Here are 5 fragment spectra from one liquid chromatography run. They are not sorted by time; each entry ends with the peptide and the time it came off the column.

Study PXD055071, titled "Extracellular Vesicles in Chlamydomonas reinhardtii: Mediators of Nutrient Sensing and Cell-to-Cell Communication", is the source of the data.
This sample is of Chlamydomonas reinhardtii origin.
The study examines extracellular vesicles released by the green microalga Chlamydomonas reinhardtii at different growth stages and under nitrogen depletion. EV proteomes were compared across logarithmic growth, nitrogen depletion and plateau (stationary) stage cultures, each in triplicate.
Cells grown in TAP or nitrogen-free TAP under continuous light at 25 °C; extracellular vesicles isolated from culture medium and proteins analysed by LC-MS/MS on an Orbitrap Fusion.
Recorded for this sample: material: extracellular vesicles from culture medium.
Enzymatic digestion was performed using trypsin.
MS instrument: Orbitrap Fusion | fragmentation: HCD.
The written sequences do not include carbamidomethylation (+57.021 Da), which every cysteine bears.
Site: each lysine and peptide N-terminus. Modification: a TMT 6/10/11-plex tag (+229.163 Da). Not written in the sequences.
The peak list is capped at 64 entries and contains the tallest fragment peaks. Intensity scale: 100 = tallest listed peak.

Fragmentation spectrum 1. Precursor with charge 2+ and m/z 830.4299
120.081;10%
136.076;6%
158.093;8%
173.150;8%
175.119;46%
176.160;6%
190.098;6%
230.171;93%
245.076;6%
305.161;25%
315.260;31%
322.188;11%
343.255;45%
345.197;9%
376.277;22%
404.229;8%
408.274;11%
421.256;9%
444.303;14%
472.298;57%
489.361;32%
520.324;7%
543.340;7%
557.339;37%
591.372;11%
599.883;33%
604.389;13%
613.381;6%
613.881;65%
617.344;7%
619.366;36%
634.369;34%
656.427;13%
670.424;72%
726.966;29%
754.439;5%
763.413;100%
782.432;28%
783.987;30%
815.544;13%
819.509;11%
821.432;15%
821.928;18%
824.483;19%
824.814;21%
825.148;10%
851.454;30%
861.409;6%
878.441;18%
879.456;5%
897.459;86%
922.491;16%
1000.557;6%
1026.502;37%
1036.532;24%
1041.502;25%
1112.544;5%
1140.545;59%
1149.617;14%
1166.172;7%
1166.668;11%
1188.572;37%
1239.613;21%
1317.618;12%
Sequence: LEFYDENVVFR (0.99)
Marked peaks:
120.081: immonium F
136.076: immonium Y
158.093: y1-NH3
175.119: y1
230.171: cleaved tag
245.076: DE internal
305.161: y2-NH3
315.260: a1
322.188: y2
343.255: b1
404.229: y3-NH3
421.256: y3
444.303: a2
472.298: b2
520.324: y4
591.372: a3
617.344: y5-NH3
619.366: b3
634.369: y5
754.439: a4
763.413: y6
782.432: b4
821.432: p-H2O 2+
821.928: p-NH3 2+
861.409: y7-NH3
878.441: y7
879.456: b5-H2O
897.459: b5
1026.502: b6
1041.502: y8
1112.544: a7
1140.545: b7
1188.572: y9
1239.613: b8
1317.618: y10
tR = 31.1 min

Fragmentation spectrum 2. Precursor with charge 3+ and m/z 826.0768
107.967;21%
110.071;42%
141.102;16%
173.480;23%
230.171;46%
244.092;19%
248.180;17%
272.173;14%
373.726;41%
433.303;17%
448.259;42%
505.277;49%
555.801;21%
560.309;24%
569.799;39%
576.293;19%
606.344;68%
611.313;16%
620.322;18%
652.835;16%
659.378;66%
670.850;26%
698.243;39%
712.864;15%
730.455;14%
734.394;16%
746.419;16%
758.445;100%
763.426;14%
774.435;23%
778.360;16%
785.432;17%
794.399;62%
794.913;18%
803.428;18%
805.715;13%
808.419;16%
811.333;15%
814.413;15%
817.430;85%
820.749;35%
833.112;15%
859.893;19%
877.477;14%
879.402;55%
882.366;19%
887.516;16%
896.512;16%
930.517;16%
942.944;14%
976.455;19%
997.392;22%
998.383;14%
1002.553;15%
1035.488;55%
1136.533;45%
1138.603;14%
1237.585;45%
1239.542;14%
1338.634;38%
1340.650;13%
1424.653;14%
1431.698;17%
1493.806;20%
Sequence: AVCVVHNETTTGVTSDIAGCR (0.99)
Marked peaks:
110.071: immonium H
230.171: cleaved tag
244.092: NE internal
448.259: b6 2+
505.277: b7 2+
560.309: b3
569.799: b8 2+
576.293: y5
611.313: b9-H2O 2+
620.322: b9 2+
659.378: b4
670.850: b10 2+
712.864: b11-NH3 2+
730.455: a5
758.445: b5
778.360: y7
859.893: y16 2+
879.402: y8
1035.488: y10
1136.533: y11
1237.585: y12
1338.634: y13
tR = 17.5 min

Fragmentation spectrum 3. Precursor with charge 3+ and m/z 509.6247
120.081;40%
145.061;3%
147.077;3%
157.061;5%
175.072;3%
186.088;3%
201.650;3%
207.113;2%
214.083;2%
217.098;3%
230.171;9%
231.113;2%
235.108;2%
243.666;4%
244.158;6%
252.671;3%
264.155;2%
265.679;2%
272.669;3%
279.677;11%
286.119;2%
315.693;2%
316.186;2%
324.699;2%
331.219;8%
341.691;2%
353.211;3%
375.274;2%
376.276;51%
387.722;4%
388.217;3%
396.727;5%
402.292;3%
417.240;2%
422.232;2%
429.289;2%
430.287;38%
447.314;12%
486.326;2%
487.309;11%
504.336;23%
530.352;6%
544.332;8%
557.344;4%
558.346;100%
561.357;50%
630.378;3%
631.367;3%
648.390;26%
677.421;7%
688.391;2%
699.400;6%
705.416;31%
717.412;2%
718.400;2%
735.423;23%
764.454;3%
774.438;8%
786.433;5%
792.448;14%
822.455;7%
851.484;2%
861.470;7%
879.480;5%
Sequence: TVQFSSSGQK (0.99)
Marked peaks:
120.081: immonium F
145.061: SG internal
147.077: SS-CO internal
157.061: SS-H2O internal
175.072: SS internal
186.088: GQ internal
207.113: FS-CO internal
217.098: FS-H2O internal
230.171: cleaved tag
235.108: FS internal
244.158: y2-NH3 2+
252.671: y2 2+
272.669: y3-NH3 2+
315.693: y4-H2O 2+
316.186: y4-NH3 2+
324.699: y4 2+
331.219: b1
376.276: y1
402.292: a2
430.287: b2
486.326: y2-H2O
487.309: y2-NH3
504.336: y2
530.352: a3
544.332: y3-NH3
558.346: b3
561.357: y3
630.378: y4-H2O
631.367: y4-NH3
648.390: y4
677.421: a4
688.391: b4-NH3
705.416: b4
717.412: y5-H2O
718.400: y5-NH3
735.423: y5
764.454: a5
774.438: b5-H2O
792.448: b5
822.455: y6
851.484: a6
861.470: b6-H2O
879.480: b6
tR = 14.6 min

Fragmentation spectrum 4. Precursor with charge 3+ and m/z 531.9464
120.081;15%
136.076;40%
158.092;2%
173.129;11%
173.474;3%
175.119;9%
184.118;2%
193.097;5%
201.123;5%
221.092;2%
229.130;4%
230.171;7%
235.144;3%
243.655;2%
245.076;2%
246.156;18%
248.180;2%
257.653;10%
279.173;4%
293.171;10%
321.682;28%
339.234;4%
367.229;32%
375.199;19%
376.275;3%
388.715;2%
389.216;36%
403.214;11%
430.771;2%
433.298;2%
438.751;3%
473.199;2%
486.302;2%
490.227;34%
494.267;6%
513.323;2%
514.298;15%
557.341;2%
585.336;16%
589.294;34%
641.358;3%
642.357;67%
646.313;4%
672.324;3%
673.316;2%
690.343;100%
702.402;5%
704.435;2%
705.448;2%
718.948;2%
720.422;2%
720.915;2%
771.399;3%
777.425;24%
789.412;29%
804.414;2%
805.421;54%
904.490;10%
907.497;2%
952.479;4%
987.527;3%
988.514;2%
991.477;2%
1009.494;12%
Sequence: HFAGYVTVDEAR (0.99)
Marked peaks:
120.081: immonium F
136.076: immonium Y
158.092: y1-NH3
173.129: VT-CO internal
175.119: y1
184.118: b1 2+
193.097: GY-CO internal
201.123: VT internal
221.092: GY internal
229.130: y2-NH3
230.171: cleaved tag
245.076: DE internal
246.156: y2
257.653: b2 2+
293.171: b3 2+
321.682: b4 2+
339.234: a1
367.229: b1
375.199: y3
403.214: b5 2+
473.199: y4-NH3
486.302: a2
490.227: y4
494.267: b7-H2O 2+
514.298: b2
557.341: a3
585.336: b3
589.294: y5
642.357: b4
673.316: y6-NH3
690.343: y6
771.399: y7-H2O
777.425: a5
789.412: y7
805.421: b5
904.490: b6
952.479: y8
987.527: b7-H2O
991.477: y9-H2O
1009.494: y9
tR = 16.4 min

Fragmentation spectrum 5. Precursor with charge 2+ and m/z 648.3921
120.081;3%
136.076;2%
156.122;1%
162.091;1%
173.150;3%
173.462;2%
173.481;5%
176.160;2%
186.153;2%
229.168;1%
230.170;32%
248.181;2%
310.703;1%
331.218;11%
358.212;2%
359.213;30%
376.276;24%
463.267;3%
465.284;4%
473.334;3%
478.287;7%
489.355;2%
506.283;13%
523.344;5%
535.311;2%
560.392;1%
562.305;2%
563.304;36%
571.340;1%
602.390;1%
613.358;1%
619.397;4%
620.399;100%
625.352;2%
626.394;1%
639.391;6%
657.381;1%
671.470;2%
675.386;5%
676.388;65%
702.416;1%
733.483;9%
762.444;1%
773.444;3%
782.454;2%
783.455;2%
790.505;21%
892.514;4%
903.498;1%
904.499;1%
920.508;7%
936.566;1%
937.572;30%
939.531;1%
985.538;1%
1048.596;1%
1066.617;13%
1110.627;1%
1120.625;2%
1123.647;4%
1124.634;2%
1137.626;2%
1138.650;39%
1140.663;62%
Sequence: EFGLPFK (0.99)
Marked peaks:
120.081: immonium F
230.170: cleaved tag
331.218: a1
358.212: LPF internal
359.213: b1
376.276: y1
478.287: a2
506.283: b2
523.344: y2
535.311: a3
563.304: b3
602.390: y3-H2O
620.399: y3
639.391: p-H2O 2+
676.388: b4
733.483: y4
773.444: b5
790.505: y5
892.514: a6
920.508: b6
937.572: y6
tR = 30.6 min